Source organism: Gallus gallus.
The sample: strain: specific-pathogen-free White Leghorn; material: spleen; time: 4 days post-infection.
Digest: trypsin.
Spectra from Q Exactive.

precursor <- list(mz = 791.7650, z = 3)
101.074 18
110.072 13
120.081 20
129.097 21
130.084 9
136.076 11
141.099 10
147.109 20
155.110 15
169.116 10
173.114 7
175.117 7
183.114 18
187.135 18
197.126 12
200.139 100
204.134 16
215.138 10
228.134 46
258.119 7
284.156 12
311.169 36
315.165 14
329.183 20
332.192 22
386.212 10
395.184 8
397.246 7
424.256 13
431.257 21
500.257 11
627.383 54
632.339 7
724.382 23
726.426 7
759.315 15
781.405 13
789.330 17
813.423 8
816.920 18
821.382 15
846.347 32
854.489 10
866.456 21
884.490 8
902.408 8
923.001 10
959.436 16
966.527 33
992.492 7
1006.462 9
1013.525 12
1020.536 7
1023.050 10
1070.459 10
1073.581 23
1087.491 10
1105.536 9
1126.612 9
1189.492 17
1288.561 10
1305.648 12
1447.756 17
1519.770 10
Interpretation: NITLSLVANPSHLEAADPVVQGK (confidence 99%)
Modified residues: none
Monoisotopic mass: 2372.2700 Da
Intensity explained: 52%
Neutral mass: 2372.273 Da
Residues the ladder does not order: N1-I2, L4-S5, P10-S11, A15-D17, P18-V19, G22-K23
Fragment annotation: 200.139 is a2, 627.383 is y6, 228.134 is b2, 311.169 is b3-H2O, 1073.581 is y21 2+, 724.382 is y14 2+, 332.192 is y3, 866.456 is y17 2+, 431.257 is y4, 329.183 is b3, 816.920 is y16 2+, 1447.756 is y14, 204.134 is y2, 315.165 is y3-NH3, 781.405 is y15 2+, 110.072 is imm(H), 424.256 is b4-H2O, 1013.525 is y10, 923.001 is y18 2+, 215.138 is int IT, 1023.050 is y20 2+, 130.084 is y1-NH3, 1126.612 is y11, 884.490 is y9, 632.339 is y12 2+